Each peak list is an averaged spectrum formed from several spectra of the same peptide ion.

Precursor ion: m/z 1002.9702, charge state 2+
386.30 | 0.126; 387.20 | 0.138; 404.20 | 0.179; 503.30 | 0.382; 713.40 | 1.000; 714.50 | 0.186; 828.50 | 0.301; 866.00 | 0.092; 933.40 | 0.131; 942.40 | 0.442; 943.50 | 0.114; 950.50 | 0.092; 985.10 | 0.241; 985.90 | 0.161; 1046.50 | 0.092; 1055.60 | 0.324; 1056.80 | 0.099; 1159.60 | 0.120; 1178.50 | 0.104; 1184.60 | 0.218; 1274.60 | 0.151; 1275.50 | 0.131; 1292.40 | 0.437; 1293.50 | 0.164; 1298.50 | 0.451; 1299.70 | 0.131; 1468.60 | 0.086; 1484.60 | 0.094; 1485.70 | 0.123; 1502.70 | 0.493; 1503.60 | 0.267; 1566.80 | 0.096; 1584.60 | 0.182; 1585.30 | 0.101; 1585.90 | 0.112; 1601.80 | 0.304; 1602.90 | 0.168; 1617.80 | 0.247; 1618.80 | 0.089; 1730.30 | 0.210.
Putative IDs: {"NC(cam)LDGFNELNDPIVQEK": "confident"}
Modified residues: carbamidomethylation on C2
Elemental formula: C85H133N23O31S
Cleavages seen: 10 of 16
Ion assignments: 404.20 [y3], 503.30 [y4], 713.40 [y6], 828.50 [y7], 942.40 [y8], 1055.60 [y9], 1184.60 [y10], 1298.50 [y11], 1617.80 [y14], 866.00 [y15^2], 950.50 [b8], 1292.40 [b11], 1601.80 [b14], 386.30 [y3-H2O], 387.20 [y3-NH3], 933.40 [b8-NH3], 1046.50 [b9-NH3], 1274.60 [b11-H2O], 1484.60 [b13-H2O], 1485.70 [y13-NH3 or b13-NH3], 1502.70 [y13 or b13], 714.50 [y6 M+1], 943.50 [y8 M+1], 1293.50 [b11 M+1], 1299.70 [y11 M+1], 1602.90 [b14 M+1], 1618.80 [y14 M+1]

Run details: Sample from Schizosaccharomyces pombe. The peptide ions were fragmented by CID. Fragment tolerance: 0.5 m/z.